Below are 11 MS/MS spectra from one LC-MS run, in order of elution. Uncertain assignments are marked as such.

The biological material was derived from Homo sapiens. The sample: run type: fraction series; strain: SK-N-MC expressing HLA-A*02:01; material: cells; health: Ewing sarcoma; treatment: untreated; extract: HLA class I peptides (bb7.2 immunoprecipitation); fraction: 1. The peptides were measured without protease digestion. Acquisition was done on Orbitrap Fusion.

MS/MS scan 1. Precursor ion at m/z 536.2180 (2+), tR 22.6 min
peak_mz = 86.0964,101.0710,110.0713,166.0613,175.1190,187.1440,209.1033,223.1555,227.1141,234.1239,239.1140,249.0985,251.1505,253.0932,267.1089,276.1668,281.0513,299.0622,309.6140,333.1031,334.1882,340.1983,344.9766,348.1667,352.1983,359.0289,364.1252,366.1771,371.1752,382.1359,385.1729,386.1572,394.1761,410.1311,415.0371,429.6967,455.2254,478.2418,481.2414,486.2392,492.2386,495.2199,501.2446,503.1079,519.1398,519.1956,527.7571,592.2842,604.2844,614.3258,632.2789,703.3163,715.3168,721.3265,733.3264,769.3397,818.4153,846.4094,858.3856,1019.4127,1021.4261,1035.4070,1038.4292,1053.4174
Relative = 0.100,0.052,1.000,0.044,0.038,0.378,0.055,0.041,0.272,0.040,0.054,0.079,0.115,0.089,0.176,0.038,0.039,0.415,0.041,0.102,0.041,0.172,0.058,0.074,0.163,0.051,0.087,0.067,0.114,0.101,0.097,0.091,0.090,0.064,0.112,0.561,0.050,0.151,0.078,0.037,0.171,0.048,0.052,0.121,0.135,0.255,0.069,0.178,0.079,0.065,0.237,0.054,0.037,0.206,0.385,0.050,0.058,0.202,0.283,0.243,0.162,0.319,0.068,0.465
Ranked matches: no reliable match
Seems to contain ions of: TIHEHDLHA (2+, m/z 536.76): 227.1141 y2, 340.1983 y3, 352.1983 b3, 455.2254 y4, 481.2414 b4, 592.2842 y5, 721.3265 y6, 733.3264 b6, 846.4094 b7, 858.3856 y7

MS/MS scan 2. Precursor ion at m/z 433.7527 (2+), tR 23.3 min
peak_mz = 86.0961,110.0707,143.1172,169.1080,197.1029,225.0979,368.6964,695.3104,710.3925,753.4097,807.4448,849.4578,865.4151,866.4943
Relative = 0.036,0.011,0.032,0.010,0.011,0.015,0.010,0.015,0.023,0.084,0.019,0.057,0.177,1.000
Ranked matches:
1. RGPGGPRGI | 0.60
Explained peaks: 86.0961 immonium L/I, 197.1029 b2-NH3, 710.3925 y8, 866.4943 precursor

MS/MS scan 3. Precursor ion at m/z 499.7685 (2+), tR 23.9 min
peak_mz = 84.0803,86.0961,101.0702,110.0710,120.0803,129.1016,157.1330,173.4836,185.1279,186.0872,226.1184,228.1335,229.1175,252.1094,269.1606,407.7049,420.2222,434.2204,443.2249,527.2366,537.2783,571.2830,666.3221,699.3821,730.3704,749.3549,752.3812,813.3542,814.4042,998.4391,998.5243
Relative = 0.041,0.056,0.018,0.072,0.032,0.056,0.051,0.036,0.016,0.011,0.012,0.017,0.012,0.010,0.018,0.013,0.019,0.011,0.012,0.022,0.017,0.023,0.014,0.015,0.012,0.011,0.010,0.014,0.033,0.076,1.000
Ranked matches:
1. ALDKSNTHI | 0.80
2. IADSQKSHL | 0.15
Explained peaks for the first candidate: 84.0803 immonium K-NH3, 86.0961 immonium L/I, 110.0710 immonium H, 157.1330 a2, 185.1279 b2, 269.1606 y2, 407.7049 y7^2+, 434.2204 b8^2+, 571.2830 y5, 699.3821 y6, 730.3704 b7, 814.4042 y7, 998.5243 precursor

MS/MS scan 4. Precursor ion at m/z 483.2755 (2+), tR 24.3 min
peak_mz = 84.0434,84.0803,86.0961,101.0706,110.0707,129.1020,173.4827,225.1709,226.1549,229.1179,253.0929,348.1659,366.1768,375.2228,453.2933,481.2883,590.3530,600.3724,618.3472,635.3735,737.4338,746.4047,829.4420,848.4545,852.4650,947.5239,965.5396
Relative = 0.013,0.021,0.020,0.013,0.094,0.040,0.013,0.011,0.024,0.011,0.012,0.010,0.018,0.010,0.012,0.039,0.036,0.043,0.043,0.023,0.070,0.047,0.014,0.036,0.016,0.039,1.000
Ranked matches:
1. LDHPKKEV | 0.90
PTMs: none; Mass error: +2.3 ppm
Explained peaks: 84.0434 immonium E-H2O, 84.0803 immonium K-NH3, 86.0961 immonium L/I, 110.0707 immonium H, 229.1179 b2, 348.1659 b3-H2O, 366.1768 b3, 375.2228 y3, 600.3724 y5, 737.4338 y6, 848.4545 b7, 852.4650 y7, 965.5396 precursor

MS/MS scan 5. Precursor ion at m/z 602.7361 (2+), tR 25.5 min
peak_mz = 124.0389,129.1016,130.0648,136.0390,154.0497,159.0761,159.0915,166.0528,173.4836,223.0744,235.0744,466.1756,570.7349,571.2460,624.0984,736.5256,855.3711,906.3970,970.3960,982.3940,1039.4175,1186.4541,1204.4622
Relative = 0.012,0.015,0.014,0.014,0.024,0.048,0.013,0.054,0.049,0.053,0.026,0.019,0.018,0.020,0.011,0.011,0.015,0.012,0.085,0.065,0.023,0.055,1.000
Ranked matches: not identified

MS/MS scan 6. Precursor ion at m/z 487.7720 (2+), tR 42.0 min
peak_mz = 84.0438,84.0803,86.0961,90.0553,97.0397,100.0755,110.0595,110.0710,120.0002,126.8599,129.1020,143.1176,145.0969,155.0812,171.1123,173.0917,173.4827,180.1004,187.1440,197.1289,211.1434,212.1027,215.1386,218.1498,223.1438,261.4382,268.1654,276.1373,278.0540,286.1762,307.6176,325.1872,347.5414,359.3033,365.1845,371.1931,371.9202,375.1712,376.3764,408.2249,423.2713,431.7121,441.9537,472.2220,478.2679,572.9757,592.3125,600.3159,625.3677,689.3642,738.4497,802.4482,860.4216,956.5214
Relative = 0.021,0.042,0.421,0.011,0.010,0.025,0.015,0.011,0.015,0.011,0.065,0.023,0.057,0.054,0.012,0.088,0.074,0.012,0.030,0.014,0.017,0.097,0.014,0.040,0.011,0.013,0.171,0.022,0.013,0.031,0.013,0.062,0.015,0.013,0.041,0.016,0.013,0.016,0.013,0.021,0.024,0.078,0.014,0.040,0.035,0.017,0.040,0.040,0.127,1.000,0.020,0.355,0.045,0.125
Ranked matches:
1. ATLPNIM[+15.9949]KA | 0.99
PTMs: oxidation on M7; Mass error: +2.9 ppm
Explained peaks: 84.0803 immonium K-NH3, 86.0961 immonium L/I, 90.0553 y1, 145.0969 a2, 155.0812 b2-H2O, 173.0917 b2, 187.1440 TL-CO internal, 197.1289 TL-H2O internal, 211.1434 LP internal, 212.1027 PN internal, 215.1386 TL internal, 218.1498 y2, 268.1654 b3-H2O, 276.1373 M[+15.9949]K internal, 286.1762 b3, 325.1872 LPN internal, 365.1845 y3, 375.1712 NIM[+15.9949] internal, 472.2220 PNIM[+15.9949] internal, 478.2679 y4, 592.3125 y5, 600.3159 PNIM[+15.9949]K internal, 625.3677 y6-CH4SO, 689.3642 y6, 738.4497 y7-CH4SO, 802.4482 y7

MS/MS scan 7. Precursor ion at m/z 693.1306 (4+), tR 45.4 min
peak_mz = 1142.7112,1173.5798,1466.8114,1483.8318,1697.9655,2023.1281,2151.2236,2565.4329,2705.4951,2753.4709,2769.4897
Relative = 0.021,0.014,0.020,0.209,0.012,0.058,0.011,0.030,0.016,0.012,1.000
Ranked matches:
1. GM[+15.9949]DSVIKPLDTIPEDKKVRVQRTQ | 0.90
PTMs: oxidation on M2; Mass error: +2.8 ppm
Explained peaks: 1142.7112 y9, 1173.5798 b11, 1466.8114 y12-NH3, 1483.8318 y12, 1697.9655 y14, 2023.1281 y17, 2151.2236 y18, 2565.4329 y22, 2769.4897 precursor

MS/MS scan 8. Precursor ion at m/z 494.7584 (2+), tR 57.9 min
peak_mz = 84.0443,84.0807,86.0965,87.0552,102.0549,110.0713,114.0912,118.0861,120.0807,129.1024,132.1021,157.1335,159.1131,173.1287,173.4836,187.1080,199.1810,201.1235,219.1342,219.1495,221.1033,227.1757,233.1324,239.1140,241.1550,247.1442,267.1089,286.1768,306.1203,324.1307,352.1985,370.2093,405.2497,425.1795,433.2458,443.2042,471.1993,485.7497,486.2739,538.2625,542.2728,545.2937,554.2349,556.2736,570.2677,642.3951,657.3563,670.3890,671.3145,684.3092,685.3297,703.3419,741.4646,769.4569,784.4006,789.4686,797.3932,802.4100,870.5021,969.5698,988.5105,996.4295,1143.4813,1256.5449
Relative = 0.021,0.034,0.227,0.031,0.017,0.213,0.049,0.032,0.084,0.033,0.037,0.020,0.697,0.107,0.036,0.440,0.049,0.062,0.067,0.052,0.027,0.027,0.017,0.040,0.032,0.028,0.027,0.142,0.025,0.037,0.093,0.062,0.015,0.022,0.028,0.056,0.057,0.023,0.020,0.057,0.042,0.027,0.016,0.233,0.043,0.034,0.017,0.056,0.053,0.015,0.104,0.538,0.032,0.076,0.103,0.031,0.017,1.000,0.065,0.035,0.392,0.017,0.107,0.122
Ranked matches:
1. SVVFGEHTL | 0.95
PTMs: none; Mass error: -0.3 ppm
Explained peaks: 84.0443 immonium E-H2O, 86.0965 immonium L/I, 102.0549 immonium E, 110.0713 immonium H, 114.0912 y1-H2O, 120.0807 immonium F, 132.1021 y1, 159.1131 a2, 187.1080 b2, 219.1495 VF-CO internal, 221.1033 HT-H2O internal, 239.1140 HT internal, 247.1442 VF internal, 267.1089 EH internal, 286.1768 b3, 306.1203 GEH-H2O internal, 324.1307 GEH internal, 352.1985 y3-H2O, 370.2093 y3, 405.2497 a4, 425.1795 GEHT internal, 433.2458 b4, 471.1993 FGEH internal, 485.7497 precursor-H2O^2+, 538.2625 y5-H2O, 556.2736 y5, 685.3297 y6-H2O, 703.3419 y6, 784.4006 y7-H2O, 802.4100 y7, 988.5105 precursor

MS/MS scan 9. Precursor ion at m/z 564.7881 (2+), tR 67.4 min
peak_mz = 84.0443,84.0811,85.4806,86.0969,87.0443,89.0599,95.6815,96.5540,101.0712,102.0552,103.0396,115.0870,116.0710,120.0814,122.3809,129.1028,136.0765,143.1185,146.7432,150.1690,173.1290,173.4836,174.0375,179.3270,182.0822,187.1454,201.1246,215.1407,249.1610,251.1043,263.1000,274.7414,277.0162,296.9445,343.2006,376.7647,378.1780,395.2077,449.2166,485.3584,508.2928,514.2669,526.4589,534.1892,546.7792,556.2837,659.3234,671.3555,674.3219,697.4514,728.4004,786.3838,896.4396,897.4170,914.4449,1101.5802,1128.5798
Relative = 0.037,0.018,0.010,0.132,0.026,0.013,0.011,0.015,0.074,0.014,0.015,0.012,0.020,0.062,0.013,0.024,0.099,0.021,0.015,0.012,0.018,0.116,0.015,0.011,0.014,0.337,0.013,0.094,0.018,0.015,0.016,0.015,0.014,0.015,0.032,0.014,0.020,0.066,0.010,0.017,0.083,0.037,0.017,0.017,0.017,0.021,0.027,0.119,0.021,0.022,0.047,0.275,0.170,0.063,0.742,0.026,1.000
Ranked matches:
1. TLQDYIRGY | 0.99
PTMs: none; Mass error: +0.5 ppm
Explained peaks: 84.0443 immonium Q-NH3, 86.0969 immonium L/I, 101.0712 immonium Q, 136.0765 immonium Y, 182.0822 y1, 187.1454 a2, 215.1407 b2, 343.2006 b3, 378.1780 y3-NH3, 395.2077 y3, 449.2166 y7-NH3^2+, 508.2928 y4, 514.2669 y8^2+, 556.2837 precursor-NH3^2+, 671.3555 y5, 786.3838 y6, 896.4396 y7-H2O, 897.4170 y7-NH3, 914.4449 y7, 1128.5798 precursor

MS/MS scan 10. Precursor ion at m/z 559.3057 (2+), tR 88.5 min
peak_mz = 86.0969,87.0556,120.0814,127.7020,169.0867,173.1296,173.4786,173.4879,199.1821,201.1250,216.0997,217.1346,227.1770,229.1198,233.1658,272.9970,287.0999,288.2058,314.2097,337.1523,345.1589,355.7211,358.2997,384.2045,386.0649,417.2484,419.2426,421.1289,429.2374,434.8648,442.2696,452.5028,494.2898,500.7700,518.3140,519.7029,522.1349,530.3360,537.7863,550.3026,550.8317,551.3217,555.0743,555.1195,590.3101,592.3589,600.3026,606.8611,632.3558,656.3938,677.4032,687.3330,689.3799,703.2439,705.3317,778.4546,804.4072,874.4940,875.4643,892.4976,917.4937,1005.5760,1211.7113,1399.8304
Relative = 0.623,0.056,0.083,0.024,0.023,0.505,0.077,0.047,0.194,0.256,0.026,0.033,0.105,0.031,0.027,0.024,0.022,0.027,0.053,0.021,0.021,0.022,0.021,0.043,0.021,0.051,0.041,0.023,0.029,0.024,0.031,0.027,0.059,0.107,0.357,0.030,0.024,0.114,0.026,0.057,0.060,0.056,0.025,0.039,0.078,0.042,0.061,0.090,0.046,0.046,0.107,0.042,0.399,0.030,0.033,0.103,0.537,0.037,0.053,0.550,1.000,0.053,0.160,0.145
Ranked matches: not identified

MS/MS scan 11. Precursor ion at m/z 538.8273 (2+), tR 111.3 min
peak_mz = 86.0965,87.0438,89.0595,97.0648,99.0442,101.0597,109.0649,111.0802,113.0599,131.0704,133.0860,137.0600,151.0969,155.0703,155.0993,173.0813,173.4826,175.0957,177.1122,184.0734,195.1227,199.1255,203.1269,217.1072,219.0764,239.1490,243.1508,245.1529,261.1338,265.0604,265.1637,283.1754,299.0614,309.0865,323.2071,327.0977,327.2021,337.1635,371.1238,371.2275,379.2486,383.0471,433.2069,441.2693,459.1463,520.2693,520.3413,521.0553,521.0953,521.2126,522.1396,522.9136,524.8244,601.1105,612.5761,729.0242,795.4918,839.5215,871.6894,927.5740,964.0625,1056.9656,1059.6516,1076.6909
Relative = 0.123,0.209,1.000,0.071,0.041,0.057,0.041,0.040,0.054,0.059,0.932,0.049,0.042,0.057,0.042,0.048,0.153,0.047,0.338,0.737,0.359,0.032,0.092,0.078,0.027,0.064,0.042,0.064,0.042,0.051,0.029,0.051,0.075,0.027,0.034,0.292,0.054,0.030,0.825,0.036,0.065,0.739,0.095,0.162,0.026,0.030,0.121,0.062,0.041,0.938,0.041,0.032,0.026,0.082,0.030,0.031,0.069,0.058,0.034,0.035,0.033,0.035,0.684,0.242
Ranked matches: no reliable match